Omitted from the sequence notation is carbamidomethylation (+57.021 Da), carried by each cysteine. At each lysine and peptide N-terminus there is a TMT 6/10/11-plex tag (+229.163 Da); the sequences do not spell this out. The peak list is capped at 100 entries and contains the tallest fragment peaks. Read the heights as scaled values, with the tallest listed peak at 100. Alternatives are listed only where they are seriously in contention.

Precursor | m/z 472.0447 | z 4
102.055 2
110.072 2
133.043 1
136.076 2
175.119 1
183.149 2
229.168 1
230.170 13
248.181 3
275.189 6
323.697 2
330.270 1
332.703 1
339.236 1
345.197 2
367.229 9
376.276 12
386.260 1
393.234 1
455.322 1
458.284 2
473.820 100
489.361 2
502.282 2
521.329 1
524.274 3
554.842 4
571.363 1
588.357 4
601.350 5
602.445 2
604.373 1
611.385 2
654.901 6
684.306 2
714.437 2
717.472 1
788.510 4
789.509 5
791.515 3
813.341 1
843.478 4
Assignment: HPLSIYKPDK
Chance of being right: 99%
Mods: only the fixed ones; Elemental formula: C80[13C]12H148N17[15N]3O21; Error: +2.9 ppm; Explained intensity: 26%; Bond coverage: 6 of 9; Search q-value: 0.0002; Stretches of unproven order: P2-L3, Y6-K7, P8-D9
Fragment ions: cleaved tag (230.170); y1 (376.276); b1 (367.229); y7²⁺ (654.901); y5²⁺ (554.842); y3 (588.357); H immonium (110.072); b4-H2O²⁺ (323.697); Y immonium (136.076); y6²⁺ (611.385); b4²⁺ (332.703); a1 (339.236)

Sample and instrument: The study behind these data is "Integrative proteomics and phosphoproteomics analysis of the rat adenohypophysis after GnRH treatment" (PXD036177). Sample origin: Rattus norvegicus. Recorded for this sample: material: adenohypophysis; multiplexed conditions: negative control and GnRH (gonadorelin) treated. Protein cleavage by trypsin. Spectra were acquired by HCD fragmentation; the instrument was Q Exactive HF.